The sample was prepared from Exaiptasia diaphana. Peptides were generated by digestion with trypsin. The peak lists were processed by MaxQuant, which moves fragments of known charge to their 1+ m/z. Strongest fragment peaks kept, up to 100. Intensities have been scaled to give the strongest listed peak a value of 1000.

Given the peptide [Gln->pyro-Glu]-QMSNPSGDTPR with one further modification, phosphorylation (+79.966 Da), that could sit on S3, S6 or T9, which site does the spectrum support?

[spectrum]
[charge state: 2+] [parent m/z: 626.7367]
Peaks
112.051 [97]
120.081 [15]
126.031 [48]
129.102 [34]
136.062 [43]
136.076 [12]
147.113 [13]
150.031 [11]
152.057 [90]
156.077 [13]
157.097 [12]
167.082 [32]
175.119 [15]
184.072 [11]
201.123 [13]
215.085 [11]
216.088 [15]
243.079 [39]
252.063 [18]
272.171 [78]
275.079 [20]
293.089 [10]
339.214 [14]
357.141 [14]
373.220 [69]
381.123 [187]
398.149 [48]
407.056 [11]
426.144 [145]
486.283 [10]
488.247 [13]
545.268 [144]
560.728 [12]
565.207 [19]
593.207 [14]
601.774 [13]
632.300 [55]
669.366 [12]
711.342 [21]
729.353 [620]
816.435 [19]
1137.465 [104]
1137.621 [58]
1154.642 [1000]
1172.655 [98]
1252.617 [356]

Fits S3, not S6: y6 at 632.300 and y7 at 729.353. The signal assigned to y3 at 373.220, y5 at 545.268 and y7 at 729.353 is compatible with S3 and not with T9. Localized to S3: [Gln->pyro-Glu]-QMS[Phospho]NPSGDTPR.

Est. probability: 99%
Fragment ions: 175.119 y1, 215.085 a2, 243.079 b2, 272.171 y2, 357.141 int. PSGD, 373.220 y3, 426.144 b4-H3PO4, 488.247 y4, 545.268 y5, 632.300 y6, 711.342 y7-H2O, 729.353 y7